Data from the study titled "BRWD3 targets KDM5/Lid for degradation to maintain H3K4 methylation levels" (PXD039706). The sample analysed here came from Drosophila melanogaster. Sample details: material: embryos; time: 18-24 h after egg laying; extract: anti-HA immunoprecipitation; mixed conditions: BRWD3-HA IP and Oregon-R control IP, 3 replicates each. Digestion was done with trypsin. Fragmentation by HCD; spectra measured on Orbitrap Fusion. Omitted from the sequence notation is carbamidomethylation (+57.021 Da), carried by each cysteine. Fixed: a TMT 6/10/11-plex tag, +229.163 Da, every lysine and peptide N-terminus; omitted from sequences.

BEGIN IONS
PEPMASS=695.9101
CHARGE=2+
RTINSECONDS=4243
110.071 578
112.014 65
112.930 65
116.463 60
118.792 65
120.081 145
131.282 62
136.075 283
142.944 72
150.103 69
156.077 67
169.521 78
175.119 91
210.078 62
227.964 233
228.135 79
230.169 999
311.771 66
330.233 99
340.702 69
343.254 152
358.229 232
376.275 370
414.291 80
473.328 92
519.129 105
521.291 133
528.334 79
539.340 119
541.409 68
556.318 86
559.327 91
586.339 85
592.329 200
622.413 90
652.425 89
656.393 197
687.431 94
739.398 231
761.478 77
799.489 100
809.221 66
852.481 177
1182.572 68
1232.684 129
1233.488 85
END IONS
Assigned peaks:
- y1 +K, 376.275
- y2 +Y, 539.340
- y3 +L, 652.425
- y4 +F, 799.489
- b1 +Q, 358.229
- b2 +Y, 521.291
- b3 +A, 592.329
- b4 +F, 739.398
- b5 +L, 852.481
- a1, 330.233
- imm(F), 120.081
- imm(Y), 136.075
- cleaved tag, 230.169
Matches:
  QYAFLYK, 99%
Precursor mass error: -0.4 ppm
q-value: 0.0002
Protein match: Actin-histidine N-methyltransferase (Setd3, Q9W3U1)
Location: 250-256
Neutral mass: 1389.806 Da
Order not fixed by the main ion series: none